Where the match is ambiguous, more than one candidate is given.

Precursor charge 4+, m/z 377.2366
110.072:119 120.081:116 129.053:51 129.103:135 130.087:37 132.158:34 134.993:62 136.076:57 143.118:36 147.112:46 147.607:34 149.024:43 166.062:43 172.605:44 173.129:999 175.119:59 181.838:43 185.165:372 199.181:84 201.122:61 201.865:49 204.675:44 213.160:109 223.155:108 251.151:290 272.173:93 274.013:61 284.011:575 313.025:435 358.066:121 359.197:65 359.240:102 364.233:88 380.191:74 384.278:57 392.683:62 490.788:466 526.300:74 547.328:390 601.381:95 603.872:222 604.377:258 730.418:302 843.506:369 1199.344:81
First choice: SLVLLHLEKNAIR
Estimated probability: 99%
Other candidates: -
Chemical formula: C68H120N20O18; Matched intensity: 63%; Species: Homo sapiens
Fragment assignments: 175.119 (y1), 359.240 (y3), 601.381 (y5), 730.418 (y6), 843.506 (y7), 490.788 (y8(2+)), 547.328 (y9(2+)), 603.872 (y10(2+)), 201.122 (b2), 173.129 (a2), 185.165 (int. LV-28), 213.160 (int. LV), 223.155 (int. LH-28), 251.151 (int. LH), 364.233 (int. LLH), 380.191 (int. HLE), 110.072 (imm. H), 604.377 (y10(2+) iso1)

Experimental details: The origin of the sample is Homo sapiens. The sample was digested using trypsin. Fragmentation was done with HCD.